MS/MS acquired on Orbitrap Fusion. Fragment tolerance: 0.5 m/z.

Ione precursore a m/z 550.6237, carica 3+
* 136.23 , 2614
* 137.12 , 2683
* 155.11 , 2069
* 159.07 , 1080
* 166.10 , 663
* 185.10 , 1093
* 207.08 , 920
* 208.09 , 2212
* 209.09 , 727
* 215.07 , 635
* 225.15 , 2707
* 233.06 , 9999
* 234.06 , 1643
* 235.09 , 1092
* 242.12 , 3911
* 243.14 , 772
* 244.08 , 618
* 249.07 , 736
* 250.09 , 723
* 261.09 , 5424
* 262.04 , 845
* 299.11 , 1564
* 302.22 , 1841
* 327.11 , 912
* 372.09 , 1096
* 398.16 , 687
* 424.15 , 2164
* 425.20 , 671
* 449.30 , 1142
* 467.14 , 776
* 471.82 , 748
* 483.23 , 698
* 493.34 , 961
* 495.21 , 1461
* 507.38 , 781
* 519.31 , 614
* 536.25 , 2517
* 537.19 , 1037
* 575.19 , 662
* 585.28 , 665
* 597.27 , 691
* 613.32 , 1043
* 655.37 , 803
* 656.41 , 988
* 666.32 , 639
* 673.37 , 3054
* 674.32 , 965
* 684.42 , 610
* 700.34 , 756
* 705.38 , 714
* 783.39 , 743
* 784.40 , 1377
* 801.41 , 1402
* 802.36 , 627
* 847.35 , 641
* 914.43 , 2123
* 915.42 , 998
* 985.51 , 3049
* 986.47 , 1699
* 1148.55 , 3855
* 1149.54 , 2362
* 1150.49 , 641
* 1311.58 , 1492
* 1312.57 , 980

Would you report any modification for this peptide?
Yep: a heavy SILAC label on K13.

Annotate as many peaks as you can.
137.12 (y1-H2O) | 155.11 (y1) | 225.15 (y3²⁺ or b2-NH3) | 242.12 (b2) | 302.22 (y2) | 449.30 (y3) | 493.34 (y8²⁺) | 519.31 (y4-NH3) | 536.25 (y4) | 537.19 (y4+i) | 655.37 (y5-H2O) | 656.41 (y10²⁺) | 673.37 (y5) | 674.32 (y5+i) | 783.39 (y6-H2O) | 784.40 (y6-NH3) | 801.41 (y6) | 802.36 (y6+i) | 914.43 (y7) | 915.42 (y7+i) | 985.51 (y8) | 986.47 (y8+i) | 1148.55 (y9) | 1149.54 (y9+i) | 1311.58 (y10) | 1312.57 (y10+i)

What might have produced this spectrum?
IQPYYALQHSFFK[+8.0142] - 0.99

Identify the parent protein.
Dual specificity tyrosine-phosphorylation-regulated kinase 1A (DYRK1A, Q13627), residues 468 to 480.

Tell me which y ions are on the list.
y1, y2, y3, y4, y5, y6, y7, y8, y9 and y10.